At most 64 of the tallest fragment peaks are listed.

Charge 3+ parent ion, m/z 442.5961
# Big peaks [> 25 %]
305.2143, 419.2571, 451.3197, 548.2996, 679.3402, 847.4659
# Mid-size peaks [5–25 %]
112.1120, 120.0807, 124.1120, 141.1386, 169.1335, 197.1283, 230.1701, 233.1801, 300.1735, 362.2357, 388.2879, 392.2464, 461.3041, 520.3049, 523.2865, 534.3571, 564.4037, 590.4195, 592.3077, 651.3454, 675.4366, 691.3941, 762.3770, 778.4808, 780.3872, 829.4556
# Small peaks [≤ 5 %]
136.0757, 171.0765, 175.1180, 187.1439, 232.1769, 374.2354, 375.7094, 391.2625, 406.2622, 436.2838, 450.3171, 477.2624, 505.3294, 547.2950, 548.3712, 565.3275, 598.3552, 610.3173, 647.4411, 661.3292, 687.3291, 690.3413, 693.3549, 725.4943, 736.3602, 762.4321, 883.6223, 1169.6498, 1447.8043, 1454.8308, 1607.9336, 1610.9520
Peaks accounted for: 451.3197 (y1 +K(tmtpro)); 564.4037 (y2 +L); 647.4411 (y3 +T(-h2o)); 778.4808 (y4 +M); 362.2357 (b1 +(tmtpro)-G); 419.2571 (b2 +G); 548.2996 (b3 +E); 679.3402 (b4 +M); 762.3770 (b5 +T(-h2o)); 661.3292 (b4-H2O); 391.2625 (a2); 520.3049 (a3); 651.3454 (a4); 169.1335 (int T(-h2o)L-CO); 197.1283 (int T(-h2o)L); 305.2143 (whole tag)
Best match: (tmtpro)-GGEMT(-h2o)LK(tmtpro)
Assignment confidence: 0.90
PTMs: a TMTpro tag on the N-terminus, dehydration on T5 and a TMTpro tag on K7
Calculated mass: 1324.7670 Da
Precursor mass error: -0.4 ppm
Intensity explained: 53%
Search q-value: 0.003
Protein match: Protein NDRG2 (Ndrg2, Q8VBU2)
Location: 248-254
Measured neutral mass: 1324.766 Da
Order not shown by the fragments: none

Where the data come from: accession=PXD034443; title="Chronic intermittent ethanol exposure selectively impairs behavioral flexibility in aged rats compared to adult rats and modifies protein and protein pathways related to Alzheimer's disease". In terms of species, the sample is from Rattus norvegicus. Young adult (8 weeks) and aged (70 weeks) rats received ethanol or water by gavage every other day ten times, then were tested for spatial memory and behavioral flexibility. Hippocampal proteomes and phosphoproteomes were compared between ethanol- and water-treated rats within each age group using TMTpro multiplexing, with one plex per age group fractionated into many runs. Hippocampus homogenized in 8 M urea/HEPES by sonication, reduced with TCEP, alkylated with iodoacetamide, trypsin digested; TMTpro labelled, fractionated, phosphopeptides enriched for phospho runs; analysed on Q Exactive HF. Conditions of this sample: material: hippocampus; time: aged (70 weeks old at start); tmt mix: ethanol gavage and water gavage rats; fraction: 4. The digestion used trypsin. For these measurements the instrument was Q Exactive HF.